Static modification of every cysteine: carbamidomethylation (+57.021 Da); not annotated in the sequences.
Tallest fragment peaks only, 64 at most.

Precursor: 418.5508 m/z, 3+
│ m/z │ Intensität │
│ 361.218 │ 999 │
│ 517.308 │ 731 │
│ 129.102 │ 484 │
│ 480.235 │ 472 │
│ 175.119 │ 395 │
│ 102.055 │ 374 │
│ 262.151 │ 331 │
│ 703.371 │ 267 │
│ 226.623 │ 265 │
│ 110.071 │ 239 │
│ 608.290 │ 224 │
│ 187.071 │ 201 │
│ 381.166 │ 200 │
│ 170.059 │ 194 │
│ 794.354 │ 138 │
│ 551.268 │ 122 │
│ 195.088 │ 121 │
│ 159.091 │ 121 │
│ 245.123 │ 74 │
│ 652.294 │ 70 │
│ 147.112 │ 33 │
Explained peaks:
m/z 175.119: y(1) +R
m/z 262.151: y(2) +S
m/z 361.218: y(3) +V
m/z 517.308: y(5) +GV
m/z 703.371: y(7) +GE
m/z 195.088: b(2) +HG
m/z 381.166: b(3) +W
m/z 480.235: b(4) +V
m/z 551.268: b(5) +A
m/z 608.290: b(6) +G
m/z 794.354: b(8) +EG
m/z 245.123: y(2)-NH3
m/z 187.071: internal-GE
m/z 102.055: imm. E
m/z 110.071: imm. H
m/z 159.091: imm. W
Call: HGWVAGEGVVSR - 0.99
Modified residues: none
Calculated mass: 1252.6313 Da
Error: -0.6 ppm
Cleavages seen: 10 of 11
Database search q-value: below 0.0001
Source protein: Membrane-bound lytic murein transglycosylase B (mltB, Q88DM0)
Position in protein: 245-256
Organism: Pseudomonas putida
Residues the ladder does not order: H1-G2

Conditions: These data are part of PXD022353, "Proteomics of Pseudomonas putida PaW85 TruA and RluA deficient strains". Sample origin: Pseudomonas putida KT2440. Sample details: strain: PaW85 (KT2440 isogenic); material: whole cells; genotype: truA deletion; medium: M9 glucose + casamino acids; time: mid-log phase. The digestion used trypsin. Spectra were acquired on LTQ Orbitrap XL.